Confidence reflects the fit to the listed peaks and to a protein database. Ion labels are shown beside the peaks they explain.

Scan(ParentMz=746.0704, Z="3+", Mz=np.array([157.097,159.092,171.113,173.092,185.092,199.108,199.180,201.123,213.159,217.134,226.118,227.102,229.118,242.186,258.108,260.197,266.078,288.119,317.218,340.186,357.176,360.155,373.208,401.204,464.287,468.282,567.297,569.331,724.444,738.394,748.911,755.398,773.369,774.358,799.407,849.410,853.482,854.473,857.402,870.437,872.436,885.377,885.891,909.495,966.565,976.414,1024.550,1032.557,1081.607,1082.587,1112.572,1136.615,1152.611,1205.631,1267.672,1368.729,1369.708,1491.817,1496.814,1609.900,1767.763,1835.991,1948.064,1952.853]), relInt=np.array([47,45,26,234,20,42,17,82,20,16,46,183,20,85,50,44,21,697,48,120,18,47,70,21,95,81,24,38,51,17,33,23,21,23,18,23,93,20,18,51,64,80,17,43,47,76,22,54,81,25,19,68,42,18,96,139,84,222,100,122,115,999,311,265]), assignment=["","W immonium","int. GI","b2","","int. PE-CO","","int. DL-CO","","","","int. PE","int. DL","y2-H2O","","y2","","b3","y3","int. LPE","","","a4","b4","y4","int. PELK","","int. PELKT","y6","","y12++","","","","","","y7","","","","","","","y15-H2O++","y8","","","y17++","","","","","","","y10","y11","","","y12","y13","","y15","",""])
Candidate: TADLPELKTWDLEFLFGIK
ID confidence: 99%
Chemical formula: C107H162N22O30
Monoisotopic mass: 2235.1827 Da
Precursor mass error: +3.0 ppm
Share of listed intensity explained: 64%
Bond coverage: 13 of 18
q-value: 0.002
Protein: Vitellogenin (NEMVEDRAFT_v1g205229, A7S177)
Protein's organism: Nematostella vectensis
Termini: one end was not made by the enzyme
Order not fixed by the main ion series: T1-A2, P5-E6, W10-D11, F14-L15, I18-K19

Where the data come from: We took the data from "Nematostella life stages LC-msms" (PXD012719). organism=Nematostella vectensis. Proteins were cut into peptides with trypsin. The mass spectrometer used for acquisition was Q Exactive. Peaks come from MaxQuant's processed lists, in which most multiply charged fragments are given as 1+.